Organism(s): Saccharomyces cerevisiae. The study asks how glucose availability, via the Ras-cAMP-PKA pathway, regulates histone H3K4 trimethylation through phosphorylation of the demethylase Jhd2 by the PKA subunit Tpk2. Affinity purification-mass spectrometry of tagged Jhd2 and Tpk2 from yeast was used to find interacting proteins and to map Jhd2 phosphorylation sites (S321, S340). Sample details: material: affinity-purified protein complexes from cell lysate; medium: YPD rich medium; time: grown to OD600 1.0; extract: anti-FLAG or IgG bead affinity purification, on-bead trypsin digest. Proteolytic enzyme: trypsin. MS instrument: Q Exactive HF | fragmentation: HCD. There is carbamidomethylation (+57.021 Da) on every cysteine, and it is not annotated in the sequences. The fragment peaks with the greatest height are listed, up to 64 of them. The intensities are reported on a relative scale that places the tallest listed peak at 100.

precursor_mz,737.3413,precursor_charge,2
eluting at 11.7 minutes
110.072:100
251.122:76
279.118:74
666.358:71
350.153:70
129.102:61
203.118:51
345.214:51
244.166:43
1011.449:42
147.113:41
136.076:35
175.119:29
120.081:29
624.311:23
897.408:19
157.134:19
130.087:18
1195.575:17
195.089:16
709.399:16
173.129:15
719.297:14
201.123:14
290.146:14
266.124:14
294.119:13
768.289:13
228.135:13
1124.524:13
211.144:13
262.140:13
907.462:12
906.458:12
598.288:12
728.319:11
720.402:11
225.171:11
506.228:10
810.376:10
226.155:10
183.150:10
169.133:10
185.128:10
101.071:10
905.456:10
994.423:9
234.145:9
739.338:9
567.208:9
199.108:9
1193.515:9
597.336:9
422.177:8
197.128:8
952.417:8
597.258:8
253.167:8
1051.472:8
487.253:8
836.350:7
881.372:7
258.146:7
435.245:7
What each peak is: {"y1": 147.113, "y2": 244.166, "y4": 487.253, "y5": 624.311, "y6": 739.338, "y7": 810.376, "y8": 897.408, "y9": 1011.449, "y9^2": 506.228, "y10": 1124.524, "y11": 1195.575, "y11^2": 598.288, "b2": 279.118, "b3": 350.153, "y1-H2O": 129.102, "y1-NH3": 130.087, "y2-H2O": 226.155, "y9-NH3": 994.423, "a2": 251.122, "internal-AI-CO": 157.134, "internal-AI": 185.128, "internal-IN": 228.135, "imm. H": 110.072, "imm. F": 120.081}
Match: FMAINSADHNEPK (firm)
Chemical formula: C63H96N18O21S; Monoisotopic mass: 1472.6718 Da; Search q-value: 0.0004; Termini: one end was not made by the enzyme